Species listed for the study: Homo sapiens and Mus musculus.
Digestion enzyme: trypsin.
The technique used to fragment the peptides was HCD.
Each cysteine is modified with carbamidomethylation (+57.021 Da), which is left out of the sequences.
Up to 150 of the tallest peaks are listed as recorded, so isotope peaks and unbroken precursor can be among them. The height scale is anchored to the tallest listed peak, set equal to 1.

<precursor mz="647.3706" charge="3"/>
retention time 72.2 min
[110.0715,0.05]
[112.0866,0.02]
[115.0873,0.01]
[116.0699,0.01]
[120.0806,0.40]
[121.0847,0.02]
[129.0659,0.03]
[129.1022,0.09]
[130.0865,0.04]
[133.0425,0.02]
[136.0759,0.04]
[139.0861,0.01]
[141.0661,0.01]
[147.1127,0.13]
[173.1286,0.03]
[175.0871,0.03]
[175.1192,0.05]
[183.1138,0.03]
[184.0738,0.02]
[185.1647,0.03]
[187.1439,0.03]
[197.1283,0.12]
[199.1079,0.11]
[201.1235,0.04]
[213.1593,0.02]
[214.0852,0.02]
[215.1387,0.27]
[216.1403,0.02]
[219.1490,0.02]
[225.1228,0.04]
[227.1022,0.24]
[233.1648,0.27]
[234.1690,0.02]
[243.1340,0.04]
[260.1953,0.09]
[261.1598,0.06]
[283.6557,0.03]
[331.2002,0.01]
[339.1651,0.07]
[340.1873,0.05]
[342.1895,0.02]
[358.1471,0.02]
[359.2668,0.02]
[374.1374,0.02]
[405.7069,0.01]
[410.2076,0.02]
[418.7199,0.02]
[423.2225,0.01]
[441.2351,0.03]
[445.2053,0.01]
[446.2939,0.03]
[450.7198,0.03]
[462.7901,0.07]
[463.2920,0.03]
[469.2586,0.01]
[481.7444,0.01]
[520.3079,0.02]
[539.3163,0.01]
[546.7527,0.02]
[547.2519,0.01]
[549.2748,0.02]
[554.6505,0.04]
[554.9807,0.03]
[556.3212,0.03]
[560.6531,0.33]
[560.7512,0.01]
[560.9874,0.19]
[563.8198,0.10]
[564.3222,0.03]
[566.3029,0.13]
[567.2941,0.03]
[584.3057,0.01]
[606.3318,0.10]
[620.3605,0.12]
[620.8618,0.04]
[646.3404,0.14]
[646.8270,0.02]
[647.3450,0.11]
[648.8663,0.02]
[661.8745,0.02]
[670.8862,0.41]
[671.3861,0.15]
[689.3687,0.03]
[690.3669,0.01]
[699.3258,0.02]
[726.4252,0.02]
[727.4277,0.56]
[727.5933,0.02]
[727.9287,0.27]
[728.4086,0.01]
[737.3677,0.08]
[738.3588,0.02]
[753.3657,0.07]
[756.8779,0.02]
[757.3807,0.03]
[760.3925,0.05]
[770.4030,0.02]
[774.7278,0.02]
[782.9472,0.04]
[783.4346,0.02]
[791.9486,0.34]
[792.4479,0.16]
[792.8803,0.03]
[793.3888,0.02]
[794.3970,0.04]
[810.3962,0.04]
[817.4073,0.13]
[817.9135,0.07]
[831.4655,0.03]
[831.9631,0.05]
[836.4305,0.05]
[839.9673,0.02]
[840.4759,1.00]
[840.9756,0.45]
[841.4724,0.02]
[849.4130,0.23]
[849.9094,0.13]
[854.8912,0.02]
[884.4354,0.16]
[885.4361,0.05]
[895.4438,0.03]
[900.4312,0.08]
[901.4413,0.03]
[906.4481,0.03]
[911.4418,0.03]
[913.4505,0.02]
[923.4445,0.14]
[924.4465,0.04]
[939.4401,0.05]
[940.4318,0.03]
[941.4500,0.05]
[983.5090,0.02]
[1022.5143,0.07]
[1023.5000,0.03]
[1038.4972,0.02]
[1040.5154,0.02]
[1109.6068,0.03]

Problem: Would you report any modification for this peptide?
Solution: No, none to report.

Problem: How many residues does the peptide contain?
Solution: It has 18 residues.

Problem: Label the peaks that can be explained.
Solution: {"175.1192": "y1 +R", "556.3212": "y6", "462.7901": "y9++ +VLR", "520.3079": "y10++ +D", "563.8198": "y11++ +S", "620.3605": "y12++ +I", "670.8862": "y13++ +T", "727.4277": "y14++ +I", "791.9486": "y15++ +E", "840.4759": "y16++ +P", "560.6531": "y16+++", "261.1598": "b2 +FI", "1109.6068": "y11-NH3", "661.8745": "y13-H2O++", "782.9472": "y15-H2O++", "783.4346": "y15-NH3++", "831.4655": "y16-H2O++", "831.9631": "y16-NH3++", "233.1648": "a2", "129.0659": "internal-AG", "173.1286": "internal-IS-CO", "183.1138": "internal-IS-H2O", "185.1647": "internal-VL-CO", "187.1439": "internal-IT-CO", "197.1283": "internal-IT-H2O", "199.1079": "internal-PE-CO", "201.1235": "internal-IS", "213.1593": "internal-VL", "215.1387": "internal-IT", "225.1228": "internal-EI-H2O", "227.1022": "internal-PE", "243.1340": "internal-EI", "340.1873": "internal-IPE", "441.2351": "internal-PEIT", "112.0866": "imm. R-NH3", "120.0806": "imm. F", "121.0847": "imm. F iso1", "216.1403": "internal-IT iso1", "234.1690": "a2 iso1", "463.2920": "y9++ iso1", "560.9874": "y16+++ iso1", "564.3222": "y11++ iso1", "620.8618": "y12++ iso1", "671.3861": "y13++ iso1", "727.9287": "y14++ iso1", "792.4479": "y15++ iso1", "840.9756": "y16++ iso1", "841.4724": "y16++ iso2"}

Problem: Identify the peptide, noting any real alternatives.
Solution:
1. FIPEITISDVLRGPAGVR (99%)